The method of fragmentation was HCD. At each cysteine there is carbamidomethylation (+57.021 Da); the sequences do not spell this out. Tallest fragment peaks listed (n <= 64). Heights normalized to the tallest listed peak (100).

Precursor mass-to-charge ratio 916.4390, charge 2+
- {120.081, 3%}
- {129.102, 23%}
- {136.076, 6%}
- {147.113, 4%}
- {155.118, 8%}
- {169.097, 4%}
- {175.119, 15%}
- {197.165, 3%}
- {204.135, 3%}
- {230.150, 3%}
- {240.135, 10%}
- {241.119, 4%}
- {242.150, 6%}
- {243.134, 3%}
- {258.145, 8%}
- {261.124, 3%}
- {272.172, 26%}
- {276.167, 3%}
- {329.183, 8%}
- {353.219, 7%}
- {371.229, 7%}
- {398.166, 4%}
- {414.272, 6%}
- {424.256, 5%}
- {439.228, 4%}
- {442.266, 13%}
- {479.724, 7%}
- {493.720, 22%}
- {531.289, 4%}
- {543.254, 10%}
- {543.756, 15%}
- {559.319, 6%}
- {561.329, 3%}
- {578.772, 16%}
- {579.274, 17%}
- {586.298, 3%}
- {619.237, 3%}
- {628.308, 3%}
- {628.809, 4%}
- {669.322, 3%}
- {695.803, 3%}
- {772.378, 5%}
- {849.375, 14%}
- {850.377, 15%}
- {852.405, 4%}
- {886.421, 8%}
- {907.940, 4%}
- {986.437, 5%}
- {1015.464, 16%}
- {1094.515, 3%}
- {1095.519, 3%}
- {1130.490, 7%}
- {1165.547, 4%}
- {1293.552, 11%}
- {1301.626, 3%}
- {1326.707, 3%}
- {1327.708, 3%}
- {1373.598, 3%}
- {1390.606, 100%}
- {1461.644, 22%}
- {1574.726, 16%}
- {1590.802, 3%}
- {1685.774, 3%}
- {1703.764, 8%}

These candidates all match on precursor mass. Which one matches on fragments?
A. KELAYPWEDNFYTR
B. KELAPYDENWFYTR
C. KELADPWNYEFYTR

B

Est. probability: 0.99
Peak labels:
120.081: imm F
136.076: imm Y
169.097: int AP
175.119: y(1)
230.150: a(2)
240.135: b(2)-H2O
241.119: b(2)-NH3
243.134: int EL
258.145: b(2)
261.124: int PY
276.167: y(2)
353.219: b(3)-H2O
371.229: b(3)
414.272: a(4)
424.256: b(4)-H2O
439.228: y(3)
442.266: b(4)
586.298: y(4)
619.237: int PYDEN
695.803: y(10)²⁺
772.378: y(5)
886.421: y(6)
1015.464: y(7)
1130.490: y(8)
1293.552: y(9)
1390.606: y(10)
1461.644: y(11)
1574.726: y(12)
1685.774: y(13)-H2O
1703.764: y(13)